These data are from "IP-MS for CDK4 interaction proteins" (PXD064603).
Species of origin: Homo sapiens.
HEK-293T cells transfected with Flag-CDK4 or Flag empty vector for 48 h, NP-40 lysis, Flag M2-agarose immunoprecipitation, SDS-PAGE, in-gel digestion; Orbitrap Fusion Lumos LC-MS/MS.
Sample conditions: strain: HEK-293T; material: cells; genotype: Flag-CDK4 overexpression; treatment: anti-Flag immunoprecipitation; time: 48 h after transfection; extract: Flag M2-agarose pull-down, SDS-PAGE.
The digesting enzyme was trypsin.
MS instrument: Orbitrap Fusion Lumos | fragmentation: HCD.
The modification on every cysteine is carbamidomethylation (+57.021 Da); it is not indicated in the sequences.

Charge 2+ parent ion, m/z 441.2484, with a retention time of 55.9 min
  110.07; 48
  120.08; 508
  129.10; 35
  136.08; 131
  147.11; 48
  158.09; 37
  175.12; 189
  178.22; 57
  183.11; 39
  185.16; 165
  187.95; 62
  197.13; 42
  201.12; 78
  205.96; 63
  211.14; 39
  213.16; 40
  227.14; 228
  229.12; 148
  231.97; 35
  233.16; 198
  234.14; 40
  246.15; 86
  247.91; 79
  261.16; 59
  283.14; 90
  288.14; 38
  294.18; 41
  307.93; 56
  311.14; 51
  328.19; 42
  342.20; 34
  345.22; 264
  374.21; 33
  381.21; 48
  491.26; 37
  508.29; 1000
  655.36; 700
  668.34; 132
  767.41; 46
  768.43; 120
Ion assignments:
175.12 → y1
246.15 → y2
345.22 → y3
508.29 → y4
655.36 → y5
328.19 → y5++
768.43 → y6
227.14 → b2
374.21 → b3
158.09 → y1-NH3
491.26 → y4-NH3
233.16 → LF-CO internal
261.16 → LF internal
283.14 → FY-CO internal
311.14 → FY internal
120.08 → immonium F
136.08 → immonium Y
Sequences that fit:
1. (ac)-ALFYVAR - very high
Modified residues: acetylation on the N-terminus; Precursor mass error: +1.8 ppm; Matched intensity: 73%; Bonds covered: 6 of 6; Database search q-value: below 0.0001